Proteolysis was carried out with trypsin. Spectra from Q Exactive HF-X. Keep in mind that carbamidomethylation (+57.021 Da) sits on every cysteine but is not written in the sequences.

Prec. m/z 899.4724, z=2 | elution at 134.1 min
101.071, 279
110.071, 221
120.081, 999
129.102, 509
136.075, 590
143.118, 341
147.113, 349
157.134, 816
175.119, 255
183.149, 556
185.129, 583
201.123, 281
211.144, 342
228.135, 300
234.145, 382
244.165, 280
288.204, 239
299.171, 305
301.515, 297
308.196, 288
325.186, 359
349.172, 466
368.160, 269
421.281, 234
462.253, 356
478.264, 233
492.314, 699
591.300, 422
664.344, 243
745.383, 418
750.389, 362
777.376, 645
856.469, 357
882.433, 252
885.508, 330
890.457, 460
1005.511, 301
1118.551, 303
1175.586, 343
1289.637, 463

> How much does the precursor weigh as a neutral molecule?
Subtract 1.00728 from the m/z and multiply the result by 2: 1796.930 Da.

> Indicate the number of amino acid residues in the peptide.
Length: 16 residues.

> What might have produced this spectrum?
AINPLNGEVLWELDSK
Assignment confidence: near certain

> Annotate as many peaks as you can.
157.134 (a2); 777.376 (y6); 185.129 (b2); 129.102 (y1-H2O); 349.172 (y3); 1289.637 (y11); 890.457 (y7); 591.300 (y5); 234.145 (y2); 750.389 (y13++); 325.186 (INP internal); 462.253 (y4); 147.113 (y1); 1175.586 (y10); 299.171 (b3)

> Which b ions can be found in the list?
b2 and b3.

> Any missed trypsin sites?
None present.